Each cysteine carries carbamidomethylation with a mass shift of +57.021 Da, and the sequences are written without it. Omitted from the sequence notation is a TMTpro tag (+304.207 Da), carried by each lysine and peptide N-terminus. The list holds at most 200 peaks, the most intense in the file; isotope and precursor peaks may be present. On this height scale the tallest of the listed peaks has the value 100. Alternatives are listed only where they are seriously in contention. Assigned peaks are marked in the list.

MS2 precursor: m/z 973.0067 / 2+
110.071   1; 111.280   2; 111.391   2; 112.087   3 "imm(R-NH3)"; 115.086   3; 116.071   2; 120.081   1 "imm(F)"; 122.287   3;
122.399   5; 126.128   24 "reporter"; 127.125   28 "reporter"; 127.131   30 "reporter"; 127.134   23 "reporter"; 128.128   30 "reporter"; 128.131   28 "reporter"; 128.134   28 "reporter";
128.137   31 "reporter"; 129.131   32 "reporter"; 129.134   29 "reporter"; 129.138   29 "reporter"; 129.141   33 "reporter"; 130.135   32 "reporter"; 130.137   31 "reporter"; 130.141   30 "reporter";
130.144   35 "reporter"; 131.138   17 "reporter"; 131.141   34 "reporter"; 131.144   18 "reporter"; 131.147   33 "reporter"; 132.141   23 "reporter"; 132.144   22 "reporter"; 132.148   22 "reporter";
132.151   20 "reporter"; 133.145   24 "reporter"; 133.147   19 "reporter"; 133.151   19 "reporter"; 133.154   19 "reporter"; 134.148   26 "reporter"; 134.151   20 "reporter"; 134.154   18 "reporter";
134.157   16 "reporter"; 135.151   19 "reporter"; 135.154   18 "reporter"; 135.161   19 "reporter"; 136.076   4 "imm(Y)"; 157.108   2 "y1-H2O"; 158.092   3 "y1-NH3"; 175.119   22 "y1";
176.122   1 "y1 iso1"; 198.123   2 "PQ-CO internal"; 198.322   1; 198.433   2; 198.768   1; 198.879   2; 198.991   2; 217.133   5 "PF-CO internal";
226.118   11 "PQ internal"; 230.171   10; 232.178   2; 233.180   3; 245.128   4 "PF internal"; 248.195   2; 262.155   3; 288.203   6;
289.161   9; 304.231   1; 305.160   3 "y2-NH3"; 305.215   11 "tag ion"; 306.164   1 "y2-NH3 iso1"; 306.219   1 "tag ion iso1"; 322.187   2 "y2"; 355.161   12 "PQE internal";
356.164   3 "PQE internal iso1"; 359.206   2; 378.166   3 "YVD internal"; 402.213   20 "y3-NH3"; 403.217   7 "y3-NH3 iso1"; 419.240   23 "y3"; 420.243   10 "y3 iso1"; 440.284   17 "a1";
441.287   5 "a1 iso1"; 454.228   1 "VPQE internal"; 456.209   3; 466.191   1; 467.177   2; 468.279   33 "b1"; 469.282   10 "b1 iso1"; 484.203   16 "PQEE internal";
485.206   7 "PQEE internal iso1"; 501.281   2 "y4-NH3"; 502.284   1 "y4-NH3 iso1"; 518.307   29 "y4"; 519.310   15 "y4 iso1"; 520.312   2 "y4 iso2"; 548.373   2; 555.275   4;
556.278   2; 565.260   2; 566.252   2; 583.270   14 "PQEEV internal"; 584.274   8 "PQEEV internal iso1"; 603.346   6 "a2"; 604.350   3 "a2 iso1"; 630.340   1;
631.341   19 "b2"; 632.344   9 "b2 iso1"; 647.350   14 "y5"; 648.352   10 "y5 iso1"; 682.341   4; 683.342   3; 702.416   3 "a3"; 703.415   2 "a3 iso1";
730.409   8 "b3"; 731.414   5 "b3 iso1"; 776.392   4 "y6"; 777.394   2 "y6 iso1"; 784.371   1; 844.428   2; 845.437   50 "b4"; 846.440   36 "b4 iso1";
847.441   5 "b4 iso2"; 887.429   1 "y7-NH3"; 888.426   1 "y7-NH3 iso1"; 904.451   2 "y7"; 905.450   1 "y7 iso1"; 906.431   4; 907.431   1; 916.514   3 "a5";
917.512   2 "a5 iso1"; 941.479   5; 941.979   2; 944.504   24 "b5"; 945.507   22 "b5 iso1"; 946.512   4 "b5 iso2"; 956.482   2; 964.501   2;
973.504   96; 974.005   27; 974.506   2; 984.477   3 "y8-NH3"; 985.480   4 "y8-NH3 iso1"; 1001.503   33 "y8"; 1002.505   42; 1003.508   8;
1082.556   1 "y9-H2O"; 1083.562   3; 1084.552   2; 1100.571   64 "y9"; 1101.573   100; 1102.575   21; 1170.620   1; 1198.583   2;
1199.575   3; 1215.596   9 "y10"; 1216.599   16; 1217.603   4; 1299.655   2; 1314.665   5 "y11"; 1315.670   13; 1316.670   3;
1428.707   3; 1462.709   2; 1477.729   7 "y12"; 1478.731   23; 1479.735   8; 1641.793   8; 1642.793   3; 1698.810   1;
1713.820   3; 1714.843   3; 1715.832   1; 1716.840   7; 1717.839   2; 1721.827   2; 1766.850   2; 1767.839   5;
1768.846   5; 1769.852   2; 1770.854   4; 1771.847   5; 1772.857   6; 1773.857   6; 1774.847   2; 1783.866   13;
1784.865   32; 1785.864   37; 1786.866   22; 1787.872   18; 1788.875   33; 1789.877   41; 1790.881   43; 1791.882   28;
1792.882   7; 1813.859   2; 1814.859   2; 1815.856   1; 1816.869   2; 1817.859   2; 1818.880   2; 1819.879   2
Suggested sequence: YYVDVPQEEVPFR
Certainty: very strong, 99%
Precursor mass error: +1.8 ppm
Matched intensity: 65%
Protein's organism: Homo sapiens
Neutral mass: 1943.999 Da
Order not fixed by the main ion series: none

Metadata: The specimen is from Homo sapiens. Conditions of this sample: material: cells. Protein digestion was performed with trypsin. The method of fragmentation was HCD.